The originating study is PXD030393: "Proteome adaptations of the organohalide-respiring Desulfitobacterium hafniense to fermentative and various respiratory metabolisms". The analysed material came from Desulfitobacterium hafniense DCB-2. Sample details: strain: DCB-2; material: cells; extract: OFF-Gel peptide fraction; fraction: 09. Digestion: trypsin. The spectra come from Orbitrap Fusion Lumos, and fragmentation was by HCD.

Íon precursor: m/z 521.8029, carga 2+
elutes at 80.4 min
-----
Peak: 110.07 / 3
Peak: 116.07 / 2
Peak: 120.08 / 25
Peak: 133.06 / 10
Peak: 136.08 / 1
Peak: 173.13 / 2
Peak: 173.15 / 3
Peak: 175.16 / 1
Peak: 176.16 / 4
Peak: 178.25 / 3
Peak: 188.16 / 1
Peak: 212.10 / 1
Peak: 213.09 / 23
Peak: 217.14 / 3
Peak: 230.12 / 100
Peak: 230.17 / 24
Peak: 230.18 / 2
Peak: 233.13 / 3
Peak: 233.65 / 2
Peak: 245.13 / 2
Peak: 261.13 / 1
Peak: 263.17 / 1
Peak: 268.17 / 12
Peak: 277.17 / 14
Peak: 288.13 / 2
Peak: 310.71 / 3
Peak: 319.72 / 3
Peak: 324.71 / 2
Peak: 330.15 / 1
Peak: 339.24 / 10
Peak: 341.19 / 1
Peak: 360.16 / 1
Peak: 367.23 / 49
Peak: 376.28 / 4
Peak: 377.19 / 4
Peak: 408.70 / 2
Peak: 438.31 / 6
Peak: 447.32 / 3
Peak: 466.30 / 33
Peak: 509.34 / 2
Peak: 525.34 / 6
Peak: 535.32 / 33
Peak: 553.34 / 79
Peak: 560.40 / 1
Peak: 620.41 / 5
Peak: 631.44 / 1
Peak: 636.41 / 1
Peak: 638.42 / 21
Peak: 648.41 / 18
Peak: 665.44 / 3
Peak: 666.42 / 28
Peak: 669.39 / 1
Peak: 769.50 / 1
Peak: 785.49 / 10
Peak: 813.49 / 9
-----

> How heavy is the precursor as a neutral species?
1041.591 Da, which is the difference m/z − 1.00728 multiplied by 2.

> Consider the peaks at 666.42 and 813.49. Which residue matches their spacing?
Gap of 147.07 observed, consistent with residue mass 147.07 for phenylalanine (F).

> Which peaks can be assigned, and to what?
133.06 is y1, 230.12 is y2, 377.19 is y3, 367.23 is b1, 466.30 is b2, 553.34 is b3, 666.42 is b4, 813.49 is b5, 212.10 is y2-H2O, 213.09 is y2-NH3, 360.16 is y3-NH3, 535.32 is b3-H2O, 648.41 is b4-H2O, 324.71 is b4-H2O^2, 339.24 is a1, 438.31 is a2, 525.34 is a3, 638.42 is a4, 785.49 is a5, 217.14 is internal-FP-CO, 245.13 is internal-FP, 110.07 is H immonium, 120.08 is F immonium, 230.17 is tag ion

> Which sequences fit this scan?
(tmt)-HVSIFPN (almost certain)

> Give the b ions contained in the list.
b1, b2, b3, b4 and b5.

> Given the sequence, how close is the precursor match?
Since the calculated m/z is 521.7978, the error works out to +9.8 ppm.

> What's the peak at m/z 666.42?
m/z 666.42 is b4: the first 4 residues (HVSI), charge 1+.

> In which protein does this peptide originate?
UvrABC system protein B (uvrB, B8FYX8), residues 238 to 244.